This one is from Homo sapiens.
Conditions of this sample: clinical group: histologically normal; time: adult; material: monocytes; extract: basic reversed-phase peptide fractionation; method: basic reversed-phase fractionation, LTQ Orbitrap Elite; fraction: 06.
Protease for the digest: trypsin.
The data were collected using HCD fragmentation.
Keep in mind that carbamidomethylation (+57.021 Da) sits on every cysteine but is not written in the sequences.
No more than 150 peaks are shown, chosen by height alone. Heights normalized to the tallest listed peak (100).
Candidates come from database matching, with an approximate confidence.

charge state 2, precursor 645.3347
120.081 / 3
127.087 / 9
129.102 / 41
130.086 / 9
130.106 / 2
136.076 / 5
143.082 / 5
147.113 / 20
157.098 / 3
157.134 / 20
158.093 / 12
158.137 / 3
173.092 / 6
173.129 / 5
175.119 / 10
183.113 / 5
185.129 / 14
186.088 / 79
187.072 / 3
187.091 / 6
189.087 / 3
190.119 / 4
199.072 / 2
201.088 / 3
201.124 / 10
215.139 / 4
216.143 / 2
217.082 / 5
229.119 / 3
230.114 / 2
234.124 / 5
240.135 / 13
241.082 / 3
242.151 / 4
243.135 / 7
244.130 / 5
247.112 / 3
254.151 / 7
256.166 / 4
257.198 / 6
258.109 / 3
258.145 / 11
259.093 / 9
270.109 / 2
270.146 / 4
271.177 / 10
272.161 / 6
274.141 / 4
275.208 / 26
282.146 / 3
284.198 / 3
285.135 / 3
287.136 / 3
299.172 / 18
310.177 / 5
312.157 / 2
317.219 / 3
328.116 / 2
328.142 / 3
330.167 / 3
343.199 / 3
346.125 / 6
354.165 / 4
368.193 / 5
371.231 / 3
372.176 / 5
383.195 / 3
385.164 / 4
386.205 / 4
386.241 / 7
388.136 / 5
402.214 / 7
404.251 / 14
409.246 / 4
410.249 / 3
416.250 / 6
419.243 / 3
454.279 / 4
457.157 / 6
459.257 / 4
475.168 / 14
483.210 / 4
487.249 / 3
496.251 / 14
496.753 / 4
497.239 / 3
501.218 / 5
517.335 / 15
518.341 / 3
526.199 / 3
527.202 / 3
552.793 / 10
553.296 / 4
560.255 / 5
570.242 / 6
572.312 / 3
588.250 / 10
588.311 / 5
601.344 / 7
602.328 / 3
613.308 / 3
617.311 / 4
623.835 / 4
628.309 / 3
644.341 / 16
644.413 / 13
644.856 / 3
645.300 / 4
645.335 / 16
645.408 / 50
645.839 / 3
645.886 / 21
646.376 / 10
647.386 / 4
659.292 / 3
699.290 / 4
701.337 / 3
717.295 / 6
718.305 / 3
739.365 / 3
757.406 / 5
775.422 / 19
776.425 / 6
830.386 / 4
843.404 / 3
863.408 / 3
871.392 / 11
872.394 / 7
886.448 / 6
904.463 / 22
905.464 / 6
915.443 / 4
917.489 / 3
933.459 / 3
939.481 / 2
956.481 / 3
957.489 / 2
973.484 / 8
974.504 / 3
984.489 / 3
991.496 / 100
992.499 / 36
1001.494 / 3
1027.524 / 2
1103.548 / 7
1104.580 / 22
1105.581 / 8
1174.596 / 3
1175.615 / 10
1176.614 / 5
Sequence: [Carbamyl]-AALSEEELEKK (prob. 0.99)
Molecular formula: C54H92N14O22; Precursor mass error: +2.9 ppm; From protein: Eukaryotic translation initiation factor 4 gamma 1 (EIF4G1, Q04637); Position in protein: 1235-1245; Species: Homo sapiens; Precursor neutral mass: 1288.655 Da; Stretches of unproven order: none
Assigned peaks:
- y1-H2O, 129.102
- y1-NH3, 130.086
- y1-H2O isotope, 130.106
- y1, 147.113
- internal AL-CO, 157.134
- a2, 158.093
- internal AL-CO isotope, 158.137
- internal LS-CO, 173.129
- internal LS-H2O, 183.113
- internal AL, 185.129
- b2, 186.088
- b2 isotope, 187.091
- internal SE-CO, 189.087
- internal SE-H2O, 199.072
- internal LS, 201.124
- internal EL-CO, 215.139
- internal SE, 217.082
- internal EK-H2O, 240.135
- internal EE-H2O, 241.082
- internal EL, 243.135
- internal ALS-H2O, 254.151
- y2-H2O, 257.198
- internal EK, 258.145
- internal EE, 259.093
- a3, 271.177
- internal ALS, 272.161
- y2, 275.208
- b3, 299.172
- internal LSE-H2O, 312.157
- internal SEE-H2O, 328.116
- internal LSE, 330.167
- internal SEE, 346.125
- internal EEL-H2O, 354.165
- b4-H2O, 368.193
- internal LEK, 371.231
- internal EEL, 372.176
- b4, 386.205
- y3-H2O, 386.241
- internal EEE, 388.136
- y3, 404.251
- internal SEEE, 475.168
- y8-H2O 2+, 487.249
- y8 2+, 496.251
- y8 2+ isotope, 496.753
- b5-H2O, 497.239
- internal EEEL, 501.218
- y4, 517.335
- y4 isotope, 518.341
- y9 2+, 552.793
- y9 2+ isotope, 553.296
- y10 2+, 588.311
- p 2+, 645.335
- p 2+ isotope, 645.839
- y6-H2O, 757.406
- y6, 775.422
- y6 isotope, 776.425
- y7-H2O, 886.448
- y7, 904.463
- y7 isotope, 905.464
- y8-H2O, 973.484
- y8, 991.496
- y8 isotope, 992.499
- y9, 1104.580
- y9 isotope, 1105.581
- y10, 1175.615
- y10 isotope, 1176.614